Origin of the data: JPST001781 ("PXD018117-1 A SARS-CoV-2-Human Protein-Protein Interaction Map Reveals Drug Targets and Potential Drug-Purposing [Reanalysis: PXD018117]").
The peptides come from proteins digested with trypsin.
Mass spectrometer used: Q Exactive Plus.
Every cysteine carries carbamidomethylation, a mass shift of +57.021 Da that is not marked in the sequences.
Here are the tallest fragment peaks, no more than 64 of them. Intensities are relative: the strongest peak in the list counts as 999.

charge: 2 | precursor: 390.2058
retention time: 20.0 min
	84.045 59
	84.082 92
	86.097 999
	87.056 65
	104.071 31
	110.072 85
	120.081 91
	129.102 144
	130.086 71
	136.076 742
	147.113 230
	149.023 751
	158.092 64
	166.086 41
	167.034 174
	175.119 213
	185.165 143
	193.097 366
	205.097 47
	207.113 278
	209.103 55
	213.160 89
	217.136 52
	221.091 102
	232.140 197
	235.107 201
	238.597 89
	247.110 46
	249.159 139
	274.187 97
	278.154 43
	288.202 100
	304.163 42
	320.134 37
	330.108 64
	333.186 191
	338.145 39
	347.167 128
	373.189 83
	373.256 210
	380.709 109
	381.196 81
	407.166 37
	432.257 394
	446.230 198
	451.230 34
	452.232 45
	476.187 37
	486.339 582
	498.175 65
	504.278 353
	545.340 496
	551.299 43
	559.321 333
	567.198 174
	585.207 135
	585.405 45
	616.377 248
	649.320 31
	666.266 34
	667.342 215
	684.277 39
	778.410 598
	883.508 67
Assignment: GYLVDGR
Certainty: 0.95
Competing matches: -
Elemental formula: C34H54N10O11; Mass error: -0.4 ppm; Explained intensity: 29%; Bonds covered: 4 of 6; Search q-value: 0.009; Stretches of unproven order: G1-Y2, L3-V4
Explained peaks:
ion	m/z
imm. L/I	86.097
imm. Y	136.076
a2	193.097
y5	559.321
y1	175.119
y2	232.140
y3	347.167
b2	221.091
precursor-H2O++	381.196
y1-NH3	158.092